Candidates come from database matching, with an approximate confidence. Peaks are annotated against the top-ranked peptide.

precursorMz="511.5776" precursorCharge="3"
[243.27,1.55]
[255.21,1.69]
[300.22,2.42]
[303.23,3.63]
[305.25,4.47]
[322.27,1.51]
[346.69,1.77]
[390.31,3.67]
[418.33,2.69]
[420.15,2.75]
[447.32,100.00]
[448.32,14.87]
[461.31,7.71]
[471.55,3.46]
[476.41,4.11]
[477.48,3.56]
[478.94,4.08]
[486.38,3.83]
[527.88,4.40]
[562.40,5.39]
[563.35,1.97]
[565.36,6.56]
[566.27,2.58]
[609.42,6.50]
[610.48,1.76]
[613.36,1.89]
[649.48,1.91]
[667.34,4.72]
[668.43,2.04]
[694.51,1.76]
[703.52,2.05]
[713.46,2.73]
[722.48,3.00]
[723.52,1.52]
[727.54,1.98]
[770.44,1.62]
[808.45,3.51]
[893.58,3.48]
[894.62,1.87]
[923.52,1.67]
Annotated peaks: y3 +QSR (390.31); y4 +A (461.31); y5 +T (562.40); b7 (713.46); b8 +G (770.44); b10 2+ +NS (486.38); b11-H2O 2+ (527.88); y5 isotope (563.35)
Proposed peptide: [+57.0215]-GGSHGLFGNSTAQSR [20%] or GGSH[+57.0215]GLFGNSTAQSR [15%]
These differ only in where the modification sits.

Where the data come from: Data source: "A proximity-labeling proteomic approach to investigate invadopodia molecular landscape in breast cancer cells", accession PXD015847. The sample material stems from Homo sapiens. Recorded for this sample: strain: MDA-MB-231; material: cells; extract: avidin pulldown of biotinylated proteins. Protease for the digest: trypsin. Tandem mass spectra were obtained on LTQ Orbitrap Velos. Fragment m/z values are accurate only to about 0.5.